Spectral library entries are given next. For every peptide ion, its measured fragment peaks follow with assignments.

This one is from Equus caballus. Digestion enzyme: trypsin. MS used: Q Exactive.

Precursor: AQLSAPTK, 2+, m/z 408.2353
```
- 345.214,100 (y3)
- 200.103,65 (b2)
- 129.103,62 (y1-H2O)
- 147.113,58 (y1)
- 183.077,48 (b2-NH3)
- 136.076,41
- 616.366,39 (y6)
- 149.024,34
- 110.072,34
- 130.086,32 (y1-NH3)
- 166.050,29
- 503.283,28 (y5)
- 416.250,26 (y4)
- 232.141,24
- 248.160,23 (y2)
- 102.055,20
- 347.193,19
- 327.204,19 (y3-H2O)
- 199.108,18 (PT internal)
- 171.113,18 (PT-CO internal)
- 144.066,15
- 221.103,13
- 167.034,13
- 727.398,13 (y7-NH3)
- 258.144,13
- 449.758,12
- 240.098,12
- 531.288,11
- 175.119,10
- 155.081,10
- 446.261,6
- 169.133,6
```
Posterior probability: 99%